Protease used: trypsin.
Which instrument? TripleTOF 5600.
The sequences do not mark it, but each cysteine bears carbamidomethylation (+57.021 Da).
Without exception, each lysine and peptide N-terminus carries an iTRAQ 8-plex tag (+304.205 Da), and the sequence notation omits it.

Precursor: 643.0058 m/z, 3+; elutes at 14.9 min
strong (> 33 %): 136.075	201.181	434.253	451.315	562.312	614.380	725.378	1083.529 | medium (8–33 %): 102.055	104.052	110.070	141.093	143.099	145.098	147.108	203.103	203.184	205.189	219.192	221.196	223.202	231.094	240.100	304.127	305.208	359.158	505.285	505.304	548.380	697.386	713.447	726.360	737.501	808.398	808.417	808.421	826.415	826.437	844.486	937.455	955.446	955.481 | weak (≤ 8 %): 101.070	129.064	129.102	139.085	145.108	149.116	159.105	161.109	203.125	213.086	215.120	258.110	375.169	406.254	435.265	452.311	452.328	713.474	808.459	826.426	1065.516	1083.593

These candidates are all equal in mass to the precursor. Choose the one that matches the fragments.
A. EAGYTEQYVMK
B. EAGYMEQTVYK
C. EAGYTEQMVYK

Chosen: C (EAGYTEQMVYK).

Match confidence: 0.99
Fragment matches: 451.32 = y1; 614.38 = y2; 713.45 = y3; 844.49 = y4; 434.25 = b1; 505.29 = b2; 562.31 = b3; 725.38 = b4; 826.43 = b5; 955.48 = b6; 1083.53 = b7; 1083.59 = y6-H2O; 808.42 = b5-H2O; 937.46 = b6-H2O; 1065.52 = b7-H2O; 406.25 = a1; 129.06 = AG internal; 240.10 = EQ-H2O internal; 258.11 = EQ internal; 359.16 = TEQ internal; 101.07 = immonium Q; 102.06 = immonium E; 104.05 = immonium M; 136.08 = immonium Y